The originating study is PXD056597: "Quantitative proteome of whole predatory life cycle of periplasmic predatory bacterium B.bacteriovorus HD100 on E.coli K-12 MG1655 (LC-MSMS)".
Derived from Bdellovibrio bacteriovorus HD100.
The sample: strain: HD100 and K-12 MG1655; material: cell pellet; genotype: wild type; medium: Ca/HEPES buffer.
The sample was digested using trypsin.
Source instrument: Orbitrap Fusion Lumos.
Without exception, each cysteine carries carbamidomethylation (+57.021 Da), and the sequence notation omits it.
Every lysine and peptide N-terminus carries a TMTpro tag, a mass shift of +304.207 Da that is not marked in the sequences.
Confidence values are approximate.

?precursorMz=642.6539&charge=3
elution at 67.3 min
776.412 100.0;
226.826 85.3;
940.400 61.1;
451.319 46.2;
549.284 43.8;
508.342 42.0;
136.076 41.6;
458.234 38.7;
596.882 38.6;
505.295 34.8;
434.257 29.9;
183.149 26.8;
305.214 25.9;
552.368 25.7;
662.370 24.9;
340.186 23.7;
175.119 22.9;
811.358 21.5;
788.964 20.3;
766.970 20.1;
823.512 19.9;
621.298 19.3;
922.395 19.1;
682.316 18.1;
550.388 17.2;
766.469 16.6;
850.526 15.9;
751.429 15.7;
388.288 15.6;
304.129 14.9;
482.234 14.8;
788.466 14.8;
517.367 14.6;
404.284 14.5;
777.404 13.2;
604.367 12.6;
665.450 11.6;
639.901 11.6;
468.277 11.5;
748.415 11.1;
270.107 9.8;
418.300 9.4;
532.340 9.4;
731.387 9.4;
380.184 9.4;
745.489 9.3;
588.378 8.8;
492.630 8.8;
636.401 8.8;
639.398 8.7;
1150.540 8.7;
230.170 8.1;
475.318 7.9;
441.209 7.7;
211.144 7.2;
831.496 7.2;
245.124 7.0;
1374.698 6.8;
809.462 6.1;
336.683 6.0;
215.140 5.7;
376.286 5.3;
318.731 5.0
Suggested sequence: EDLNPIEEAEGYSR
Certainty: 99%
Could also be: none
Elemental formula: C76[13C]7H129N19[15N]2O31; Theoretical neutral mass: 1924.9339 Da; Precursor error: +3.1 ppm; Share of listed intensity explained: 38%; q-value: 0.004; Protein: Chromosome partitioning protein (parB, Q6MGM0); Organism: Bdellovibrio bacteriovorus; Measured neutral mass: 1924.940 Da
Peaks accounted for:
- 136.076: imm Y
- 175.119: y1
- 245.124: y2-NH3
- 305.214: cleaved tag
- 340.186: int PIE
- 434.257: b1
- 482.234: y4
- 549.284: b2
- 662.370: b3
- 682.316: y6
- 748.415: a4
- 776.412: b4
- 811.358: y7
- 922.395: y8-H2O
- 940.400: y8
- 1150.540: y10